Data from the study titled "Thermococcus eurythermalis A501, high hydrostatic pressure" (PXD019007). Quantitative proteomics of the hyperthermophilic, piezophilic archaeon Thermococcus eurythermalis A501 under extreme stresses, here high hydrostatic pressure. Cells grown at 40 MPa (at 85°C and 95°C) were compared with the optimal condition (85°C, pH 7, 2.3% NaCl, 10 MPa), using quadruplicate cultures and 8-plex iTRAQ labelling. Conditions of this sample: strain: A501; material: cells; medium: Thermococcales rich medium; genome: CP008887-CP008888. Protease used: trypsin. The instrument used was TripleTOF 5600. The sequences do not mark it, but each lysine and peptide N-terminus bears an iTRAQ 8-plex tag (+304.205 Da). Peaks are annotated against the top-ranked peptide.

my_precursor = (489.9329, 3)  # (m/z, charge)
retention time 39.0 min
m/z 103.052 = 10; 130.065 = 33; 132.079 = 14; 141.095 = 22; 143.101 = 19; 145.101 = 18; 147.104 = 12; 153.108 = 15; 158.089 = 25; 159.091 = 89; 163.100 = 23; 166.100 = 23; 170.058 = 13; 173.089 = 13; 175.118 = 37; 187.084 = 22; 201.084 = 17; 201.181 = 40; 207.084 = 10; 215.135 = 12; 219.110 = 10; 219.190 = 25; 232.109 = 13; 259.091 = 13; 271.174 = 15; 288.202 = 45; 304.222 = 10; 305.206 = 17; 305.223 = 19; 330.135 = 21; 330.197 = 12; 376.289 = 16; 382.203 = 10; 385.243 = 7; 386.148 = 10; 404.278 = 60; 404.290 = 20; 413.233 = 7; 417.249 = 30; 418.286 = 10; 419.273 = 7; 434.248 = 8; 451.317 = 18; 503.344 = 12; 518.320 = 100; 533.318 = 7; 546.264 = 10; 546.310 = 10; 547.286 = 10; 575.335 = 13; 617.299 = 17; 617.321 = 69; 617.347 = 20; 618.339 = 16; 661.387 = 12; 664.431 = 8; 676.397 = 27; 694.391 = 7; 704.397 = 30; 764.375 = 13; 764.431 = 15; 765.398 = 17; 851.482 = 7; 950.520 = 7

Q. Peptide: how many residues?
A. 9 residues in total.

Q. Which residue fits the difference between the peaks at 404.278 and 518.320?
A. For a gap of 114.042, the match is asparagine (N), with residue mass 114.043.

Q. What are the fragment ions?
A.
158.089 y1-NH3
159.091 Imm-W
173.089 internal AE-CO
175.118 y1
201.084 internal AE
219.110 internal FA
259.091 internal EE
271.174 y2-NH3
288.202 y2
376.289 a1
404.278 b1
417.249 y3
518.320 b2
617.321 y5
676.397 a3
704.397 b3
764.375 y6
851.482 b4

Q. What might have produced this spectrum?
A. VNWFAEELR
P(correct): 0.99